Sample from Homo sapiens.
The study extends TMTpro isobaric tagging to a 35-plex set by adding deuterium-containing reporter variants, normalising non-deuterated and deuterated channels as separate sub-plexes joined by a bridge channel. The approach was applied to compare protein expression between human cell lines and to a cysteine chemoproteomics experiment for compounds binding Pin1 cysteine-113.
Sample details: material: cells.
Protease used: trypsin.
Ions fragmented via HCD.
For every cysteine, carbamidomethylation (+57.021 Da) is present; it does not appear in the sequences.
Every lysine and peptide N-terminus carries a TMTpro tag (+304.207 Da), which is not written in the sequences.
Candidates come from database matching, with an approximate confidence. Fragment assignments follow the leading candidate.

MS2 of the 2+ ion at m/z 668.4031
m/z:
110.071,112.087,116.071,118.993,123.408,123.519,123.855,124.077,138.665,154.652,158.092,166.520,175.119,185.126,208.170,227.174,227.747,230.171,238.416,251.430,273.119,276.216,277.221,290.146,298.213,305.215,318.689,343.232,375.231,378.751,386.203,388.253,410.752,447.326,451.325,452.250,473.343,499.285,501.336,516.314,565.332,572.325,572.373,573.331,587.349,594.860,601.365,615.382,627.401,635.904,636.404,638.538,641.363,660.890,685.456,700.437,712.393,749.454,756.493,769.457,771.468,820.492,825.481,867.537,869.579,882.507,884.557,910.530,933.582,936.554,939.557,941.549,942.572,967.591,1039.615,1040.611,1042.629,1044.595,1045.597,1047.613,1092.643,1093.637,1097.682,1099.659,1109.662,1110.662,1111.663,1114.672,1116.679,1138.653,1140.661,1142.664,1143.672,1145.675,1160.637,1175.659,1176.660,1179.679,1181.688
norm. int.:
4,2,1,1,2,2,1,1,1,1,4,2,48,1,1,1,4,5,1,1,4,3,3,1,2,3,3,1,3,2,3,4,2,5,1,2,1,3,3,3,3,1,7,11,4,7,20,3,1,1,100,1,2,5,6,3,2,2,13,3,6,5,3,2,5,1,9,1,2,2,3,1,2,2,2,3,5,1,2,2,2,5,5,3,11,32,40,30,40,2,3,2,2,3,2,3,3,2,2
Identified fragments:
y1 +R	175.119
y2 +D	290.146
y4 +LL	516.314
y5 +A	587.349
y6 +L	700.437
y7 +A	771.468
y8 +L	884.557
b1 +M[Oxidation]	452.250
b2 +L	565.332
b4 +AL	749.454
b5 +A	820.492
b6 +L	933.582
y1-NH3	158.092
y2-NH3	273.119
y3-NH3	386.203
y4-NH3	499.285
y8-NH3	867.537
b2-CH4SO	501.336
b3-CH4SO	572.373
b4-CH4SO	685.456
b5-CH4SO	756.493
b6-CH4SO	869.579
b8-CH4SO	1097.682
b8-H2O	1143.672
p-CH4SO++	636.404
immonium R-NH3	112.087
whole tag	305.215
Proposed sequence: M[Oxidation]LALALLDR (99%)
Formula: C53[13C]7H107N13[15N]2O16S
Theoretical neutral mass: 1334.7916 Da
Precursor mass error: -0.0 ppm
Backbone bonds with an ion: 8 of 8
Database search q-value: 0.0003
Organism: Homo sapiens
Neutral mass: 1334.792 Da
Order not fixed by the main ion series: none